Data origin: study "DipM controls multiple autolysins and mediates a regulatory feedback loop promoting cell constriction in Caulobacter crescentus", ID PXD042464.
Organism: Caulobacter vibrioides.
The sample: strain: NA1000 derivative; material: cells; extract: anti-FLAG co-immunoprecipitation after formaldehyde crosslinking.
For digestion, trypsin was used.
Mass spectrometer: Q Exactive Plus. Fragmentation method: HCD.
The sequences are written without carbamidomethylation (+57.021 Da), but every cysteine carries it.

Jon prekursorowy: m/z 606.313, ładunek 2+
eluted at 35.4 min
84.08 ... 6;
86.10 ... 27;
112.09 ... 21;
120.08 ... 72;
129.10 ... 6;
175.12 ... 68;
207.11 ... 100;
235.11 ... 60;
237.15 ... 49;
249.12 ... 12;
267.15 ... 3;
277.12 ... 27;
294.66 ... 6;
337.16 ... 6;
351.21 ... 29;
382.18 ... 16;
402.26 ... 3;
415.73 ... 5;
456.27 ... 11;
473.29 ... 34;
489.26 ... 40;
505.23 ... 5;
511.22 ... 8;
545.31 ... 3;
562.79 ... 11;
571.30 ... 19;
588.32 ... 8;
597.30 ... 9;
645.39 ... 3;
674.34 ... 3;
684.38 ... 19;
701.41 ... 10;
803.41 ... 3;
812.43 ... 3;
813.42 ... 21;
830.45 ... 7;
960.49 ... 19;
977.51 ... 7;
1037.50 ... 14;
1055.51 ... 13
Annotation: [(175.12, "y1 +R"), (402.26, "y3 +AR"), (473.29, "y4 +A"), (588.32, "y5 +D"), (294.66, "y5++"), (701.41, "y6 +L"), (351.21, "y6++"), (830.45, "y7 +E"), (415.73, "y7++"), (977.51, "y8 +F"), (489.26, "y8++"), (562.79, "y9++ +F"), (235.11, "b2 +SF"), (382.18, "b3 +F"), (511.22, "b4 +E"), (1037.50, "b9"), (456.27, "y4-NH3"), (571.30, "y5-NH3"), (684.38, "y6-NH3"), (812.43, "y7-H2O"), (813.42, "y7-NH3"), (960.49, "y8-NH3"), (207.11, "a2"), (597.30, "parent-H2O++"), (249.12, "internal FE-CO"), (277.12, "internal FE"), (505.23, "internal FELD"), (86.10, "immonium L/I"), (112.09, "immonium R-NH3"), (120.08, "immonium F")]
Rank 1: SFFELDAARR 0.99
Modified residues: none | Explained intensity: 88% | Bonds covered: 8 of 9 | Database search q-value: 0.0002 | From protein: Soluble lytic murein transglycosylase SdpA (sdpA, A0A0H3C7P1)